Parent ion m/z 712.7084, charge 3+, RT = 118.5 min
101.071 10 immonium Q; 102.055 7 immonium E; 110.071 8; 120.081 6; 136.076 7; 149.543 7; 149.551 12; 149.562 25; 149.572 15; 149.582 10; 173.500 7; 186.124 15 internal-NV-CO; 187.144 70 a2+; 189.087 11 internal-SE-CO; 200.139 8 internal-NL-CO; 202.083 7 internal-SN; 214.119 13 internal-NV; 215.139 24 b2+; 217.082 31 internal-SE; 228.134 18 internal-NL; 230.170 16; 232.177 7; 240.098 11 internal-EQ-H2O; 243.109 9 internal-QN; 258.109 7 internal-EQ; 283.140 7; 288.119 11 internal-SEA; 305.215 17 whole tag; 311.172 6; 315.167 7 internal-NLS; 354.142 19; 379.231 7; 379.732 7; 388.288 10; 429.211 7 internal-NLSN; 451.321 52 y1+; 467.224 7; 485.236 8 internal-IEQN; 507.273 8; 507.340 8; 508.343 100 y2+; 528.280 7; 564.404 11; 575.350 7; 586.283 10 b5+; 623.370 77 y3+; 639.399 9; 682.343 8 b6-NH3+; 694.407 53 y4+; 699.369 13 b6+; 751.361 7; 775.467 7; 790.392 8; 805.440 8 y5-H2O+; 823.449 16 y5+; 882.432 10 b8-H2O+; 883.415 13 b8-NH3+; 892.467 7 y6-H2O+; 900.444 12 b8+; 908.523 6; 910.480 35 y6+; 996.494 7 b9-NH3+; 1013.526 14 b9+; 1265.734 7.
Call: TIEQNLSNINVSEADGK[+304.2071] (very high)
Modifications: a TMTpro tag on K17; Theoretical neutral mass: 2135.1031 Da; Matched intensity: 73%; Backbone bonds with an ion: 11 of 16; From protein: Condensin complex subunit 2 (Ncaph, Q8C156); Neutral mass: 2135.103 Da

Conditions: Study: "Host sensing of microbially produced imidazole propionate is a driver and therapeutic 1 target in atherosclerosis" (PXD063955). The specimen is from Mus musculus. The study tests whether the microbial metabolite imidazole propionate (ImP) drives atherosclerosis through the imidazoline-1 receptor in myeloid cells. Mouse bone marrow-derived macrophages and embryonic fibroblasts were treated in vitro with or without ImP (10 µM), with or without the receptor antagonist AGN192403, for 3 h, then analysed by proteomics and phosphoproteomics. The protease here was trypsin. Which instrument and fragmentation? Orbitrap Fusion and HCD.